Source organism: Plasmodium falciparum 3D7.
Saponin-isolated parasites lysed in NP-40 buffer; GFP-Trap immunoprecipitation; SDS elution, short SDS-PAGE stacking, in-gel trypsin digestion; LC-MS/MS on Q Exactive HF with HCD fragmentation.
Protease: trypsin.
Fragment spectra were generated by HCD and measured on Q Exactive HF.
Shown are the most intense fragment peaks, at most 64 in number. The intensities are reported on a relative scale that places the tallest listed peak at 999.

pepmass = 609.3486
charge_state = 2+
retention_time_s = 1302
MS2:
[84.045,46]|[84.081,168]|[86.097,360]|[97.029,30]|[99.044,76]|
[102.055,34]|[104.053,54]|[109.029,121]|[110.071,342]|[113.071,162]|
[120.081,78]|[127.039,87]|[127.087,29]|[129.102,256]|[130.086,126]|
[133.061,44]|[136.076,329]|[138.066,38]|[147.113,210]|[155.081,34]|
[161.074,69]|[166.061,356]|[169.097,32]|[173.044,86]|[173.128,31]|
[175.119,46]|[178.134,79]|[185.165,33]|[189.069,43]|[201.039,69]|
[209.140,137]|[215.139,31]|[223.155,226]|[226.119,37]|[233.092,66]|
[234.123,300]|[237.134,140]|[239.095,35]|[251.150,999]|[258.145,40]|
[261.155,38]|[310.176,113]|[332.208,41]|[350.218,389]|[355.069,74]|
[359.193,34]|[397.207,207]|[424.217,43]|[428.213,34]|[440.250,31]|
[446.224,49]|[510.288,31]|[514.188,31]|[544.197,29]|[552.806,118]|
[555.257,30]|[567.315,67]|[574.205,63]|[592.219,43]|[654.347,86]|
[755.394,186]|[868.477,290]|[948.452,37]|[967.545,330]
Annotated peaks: [(84.08, "imm K-NH3"), (86.10, "imm L/I"), (110.07, "imm H"), (129.10, "y1-H2O"), (130.09, "y1-NH3"), (136.08, "imm Y"), (147.11, "y1"), (209.14, "internal HV-CO"), (215.14, "internal IT"), (223.16, "a2"), (237.13, "internal HV"), (251.15, "b2"), (258.15, "internal SGL"), (310.18, "y2"), (332.21, "b3-H2O"), (350.22, "b3"), (359.19, "internal ITSG"), (397.21, "y3"), (510.29, "y4"), (552.81, "y10++"), (567.32, "y5"), (654.35, "y6"), (755.39, "y7"), (868.48, "y8"), (967.55, "y9")]
Peptide call: LHVITSGLSYK
How sure: 99%
Mods: none | Theoretical neutral mass: 1216.6816 Da | Matched intensity: 67% | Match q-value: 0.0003 | From protein: Rhoptry-associated protein 1 (PF3D7_1410400, Q8ILZ1) | Position in protein: 530-540 | Neutral mass: 1216.683 Da